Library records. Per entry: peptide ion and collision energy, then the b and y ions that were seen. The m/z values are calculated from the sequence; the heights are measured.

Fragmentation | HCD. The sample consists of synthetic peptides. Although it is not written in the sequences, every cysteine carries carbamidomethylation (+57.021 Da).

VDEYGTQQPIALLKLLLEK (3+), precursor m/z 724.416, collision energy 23
147.113	1	y1
215.103	38	b2
344.145	38	b3
389.239	2	y3
507.209	12	b4
520.858	2	y9^2
564.230	3	b5
625.926	16	y11^2
665.278	2	b6
689.955	12	y12^2
743.503	2	y6
753.984	18	y13^2
793.336	2	b7
804.508	20	y14^2
833.019	100	y15^2
856.587	2	y7
914.551	59	y16^2
921.395	2	b8
969.671	2	y8
979.072	29	y17^2
1036.586	26	y18^2
1040.708	2	y9
1250.845	10	y11
1378.903	2	y12

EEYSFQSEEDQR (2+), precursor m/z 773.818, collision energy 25
175.119	7	y1
259.092	42	b2
303.178	28	y2
418.204	13	y3
422.156	13	b3
446.194	3	y7^2
509.188	9	b4
519.728	12	y8^2
547.247	19	y4
563.244	4	y9^2
644.776	36	y10^2
656.256	4	b5
676.290	24	y5
709.297	3	y11^2
763.322	100	y6
784.315	7	b6
871.347	3	b7
891.380	72	y7
1038.449	48	y8
1125.481	55	y9
1129.432	2	b9
1244.459	1	b10
1288.544	26	y10

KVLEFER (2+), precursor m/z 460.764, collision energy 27
175.119	9	y1
228.171	7	b2
304.162	1	y2
341.255	2	b3
451.230	13	y3
580.273	18	y4
693.357	100	y5
792.425	53	y6

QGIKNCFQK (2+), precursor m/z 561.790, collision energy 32
147.113	99	y1
186.087	34	b2
275.171	37	y2
299.171	27	b3
412.708	33	y6^2
422.240	26	y3
424.708	12	b7^2
469.250	19	y7^2
488.737	14	b8^2
497.761	27	y8^2
541.309	9	b5
582.270	37	y4
696.313	100	y5
701.340	5	b6
824.408	77	y6
848.408	28	b7
937.492	22	y7
976.467	21	b8
994.514	22	y8

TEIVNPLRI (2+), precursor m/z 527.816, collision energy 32
231.098	100	b2
249.674	1	y4^2
288.203	3	y2
306.695	1	y5^2
344.182	28	b3
401.287	1	y3
443.250	3	b4
498.340	48	y4
612.383	74	y5
711.451	89	y6
824.535	70	y7
953.578	4	y8

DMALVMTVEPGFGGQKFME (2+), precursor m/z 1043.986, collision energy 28
148.060	1	y1
247.075	17	b2
279.101	5	y2
318.112	84	b3
426.169	3	y3
431.196	74	b4
530.264	53	b5
549.258	2	y10^2
554.264	9	y4
661.305	16	b6
682.323	2	y5
739.344	5	y6
762.352	14	b7
779.357	2	y14^2
796.366	13	y7
828.892	2	y15^2
831.405	1	b16^2
861.421	4	b8
943.434	3	y8
990.463	8	b9
1000.456	5	y9
1097.508	100	y10
1226.551	26	y11
1325.620	11	y12
1426.667	13	y13
1557.708	8	y14

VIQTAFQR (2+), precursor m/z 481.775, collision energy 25
175.119	5	y1
213.160	40	b2
261.145	2	y4^2
303.178	8	y2
341.218	13	b3
375.698	22	y6^2
432.240	9	y7^2
442.266	3	b4
450.246	18	y3
513.303	1	b5
521.283	18	y4
622.331	54	y5
750.389	100	y6
863.473	4	y7

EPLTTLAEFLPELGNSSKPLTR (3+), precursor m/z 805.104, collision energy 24
227.103	3	b2
340.187	3	b3
441.234	3	b4
480.267	2	y9^2
486.303	6	y4
536.809	3	y10^2
542.282	1	b5
601.330	1	y11^2
649.857	51	y12^2
655.366	4	b6
701.430	1	y6
706.399	19	y13^2
726.403	2	b7
779.933	32	y14^2
788.462	1	y7
844.454	51	y15^2
855.446	2	b8
879.973	100	y16^2
902.505	2	y8
936.515	54	y17^2
959.527	6	y9
987.039	44	y18^2
1002.514	3	b9
1037.563	20	y19^2
1072.611	2	y10
1094.105	6	y20^2
1115.598	3	b10
1298.706	13	y12

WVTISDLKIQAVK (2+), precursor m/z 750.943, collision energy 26
147.113	18	y1
246.181	8	y2
286.155	44	b2
317.218	7	y3
387.203	29	b3
445.277	9	y4
500.287	2	b4
501.303	7	y9^2
557.845	7	y10^2
558.361	12	y5
587.319	5	b5
608.369	100	y11^2
628.356	4	b11^2
657.903	20	y12^2
677.890	2	b12^2
686.456	11	y6
702.346	4	b6
799.540	15	y7
815.430	2	b7
914.567	19	y8
943.525	2	b8
1001.599	63	y9
1056.609	4	b9
1114.683	23	y10
1184.667	2	b10
1215.731	92	y11
1255.704	5	b11
1314.799	4	y12
1354.773	6	b12

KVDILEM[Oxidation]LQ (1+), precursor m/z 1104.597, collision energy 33
147.076	44	y1
228.171	8	b2
260.160	33	y2
343.198	65	b3
407.196	31	y3
456.282	90	b4
536.238	9	y4
569.366	84	b5
649.323	18	y5
698.408	100	b6
762.407	8	y6
845.444	63	b7
958.528	62	b8

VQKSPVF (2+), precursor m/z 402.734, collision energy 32
166.086	100	y1
228.134	53	b2
265.155	10	y2
270.661	25	b5^2
356.229	7	b3
362.207	39	y3
443.261	36	b4
449.239	17	y4
540.314	20	b5
577.334	31	y5
639.382	7	b6
705.393	10	y6

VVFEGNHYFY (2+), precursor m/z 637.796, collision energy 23
182.081	27	y1
199.144	75	b2
329.150	11	y2
346.213	10	b3
473.725	8	b8^2
475.255	7	b4
492.213	1	y3
538.727	60	y8^2
547.259	12	b9^2
588.261	5	y9^2
629.272	4	y4
743.315	2	y5
783.378	3	b7
800.336	22	y6
929.379	18	y7
946.442	13	b8
1076.447	100	y8
1093.510	20	b9
1175.516	7	y9